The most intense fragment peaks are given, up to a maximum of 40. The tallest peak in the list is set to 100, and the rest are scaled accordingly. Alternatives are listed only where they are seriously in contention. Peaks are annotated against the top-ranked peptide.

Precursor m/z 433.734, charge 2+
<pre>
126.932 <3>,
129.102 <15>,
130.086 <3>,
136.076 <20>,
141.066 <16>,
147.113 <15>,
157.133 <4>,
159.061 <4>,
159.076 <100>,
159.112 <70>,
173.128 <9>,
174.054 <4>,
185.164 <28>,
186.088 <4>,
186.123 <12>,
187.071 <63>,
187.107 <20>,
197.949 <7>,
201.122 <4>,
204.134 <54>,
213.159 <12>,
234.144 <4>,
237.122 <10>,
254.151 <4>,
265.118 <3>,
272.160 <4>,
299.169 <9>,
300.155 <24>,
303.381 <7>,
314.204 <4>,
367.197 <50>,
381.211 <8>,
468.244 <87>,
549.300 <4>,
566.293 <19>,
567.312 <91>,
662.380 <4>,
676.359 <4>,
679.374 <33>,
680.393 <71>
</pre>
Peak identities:
147.113: y1 +K
204.134: y2 +G
367.197: y3 +Y
468.244: y4 +T
567.312: y5 +V
680.393: y6 +L
187.071: b2 +DA
300.155: b3 +L
129.102: y1-H2O
130.086: y1-NH3
186.123: y2-H2O
187.107: y2-NH3
549.300: y5-H2O
662.380: y6-H2O
381.211: b4-H2O
159.076: a2
272.160: a3
173.128: internal VT-CO
185.164: internal LV-CO
201.122: internal VT
213.159: internal LV
237.122: internal TY-CO
265.118: internal TY
136.076: Imm-Y
ID: DALVTYGK 99%
Mods: none
Calculated mass: 865.4545 Da
Cleavages seen: 6 of 7
Observed mass: 865.453 Da

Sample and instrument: For digestion, trypsin was used. Ions fragmented via HCD.